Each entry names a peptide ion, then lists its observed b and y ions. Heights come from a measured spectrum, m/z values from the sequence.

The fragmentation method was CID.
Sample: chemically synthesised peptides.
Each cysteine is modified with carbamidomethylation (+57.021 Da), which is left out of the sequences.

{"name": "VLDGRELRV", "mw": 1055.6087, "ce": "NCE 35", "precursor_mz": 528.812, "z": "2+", "data": {"365.222": [410, "y6^2+"], "387.271": [130, "y3"], "422.735": [30, "y7^2+"], "470.272": [70, "b8^2+"], "479.277": [999, "y8^2+"], "516.314": [20, "y4"], "541.309": [10, "b5"], "670.352": [140, "b6"], "783.436": [10, "b7"]}}

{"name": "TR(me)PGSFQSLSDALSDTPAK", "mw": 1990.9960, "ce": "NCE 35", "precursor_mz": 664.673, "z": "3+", "data": {"218.150": [10, "y2"], "272.172": [40, "b2"], "315.203": [260, "y3"], "366.200": [30, "y7^2+"], "369.224": [30, "b3"], "394.706": [80, "b7^2+"], "401.719": [20, "y8^2+"], "416.250": [250, "y4"], "426.246": [10, "b4"], "438.222": [90, "b8^2+"], "494.764": [599, "b9^2+"], "502.748": [40, "y10^2+"], "513.278": [90, "b5"], "531.277": [340, "y5"], "538.280": [370, "b10^2+"], "559.290": [50, "y11^2+"], "595.794": [380, "b11^2+"], "602.806": [100, "y12^2+"], "618.309": [689, "y6"], "631.312": [909, "b12^2+"], "687.854": [999, "b13^2+"], "731.393": [979, "y7"], "740.370": [30, "y14^2+"], "783.886": [20, "y15^2+"], "788.884": [619, "b15^2+"], "802.430": [190, "y8"], "812.397": [30, "y16^2+"], "839.408": [999, "b16^2+"], "860.923": [130, "y17^2+"], "875.437": [100, "b8"], "887.934": [70, "b17^2+"], "917.457": [220, "y9"], "923.453": [220, "b18^2+"], "945.981": [20, "y18^2+"], "988.521": [50, "b9"], "1004.490": [430, "y10"], "1075.553": [20, "b10"], "1117.573": [50, "y11"], "1190.580": [10, "b11"], "1204.606": [40, "y12"]}}

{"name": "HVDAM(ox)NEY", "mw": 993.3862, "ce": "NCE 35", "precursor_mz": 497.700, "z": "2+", "data": {"182.081": [360, "y1"], "311.124": [30, "y2"], "342.642": [60, "b6^2+"], "352.162": [20, "b3"], "407.163": [809, "b7^2+"], "423.199": [40, "b4"], "425.167": [80, "y3"], "570.234": [170, "b5"], "572.202": [20, "y4"], "684.277": [110, "b6"], "813.320": [999, "b7"]}}

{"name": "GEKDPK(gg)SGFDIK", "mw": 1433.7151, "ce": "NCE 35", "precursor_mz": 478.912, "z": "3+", "data": {"147.113": [20, "y1"], "187.071": [60, "b2"], "260.197": [380, "y2"], "315.166": [60, "b3"], "385.196": [270, "b6^2+"], "428.712": [80, "b7^2+"], "430.193": [669, "b4"], "454.745": [40, "y7^2+"], "457.222": [50, "b8^2+"], "503.272": [999, "y8^2+"], "522.292": [20, "y4"], "527.246": [20, "b5"], "530.757": [20, "b9^2+"], "560.785": [40, "y9^2+"], "579.314": [240, "y5"], "588.270": [559, "b10^2+"], "624.833": [320, "y10^2+"], "644.812": [60, "b11^2+"], "666.346": [290, "y6"], "689.354": [10, "y11^2+"], "769.384": [10, "b6"]}}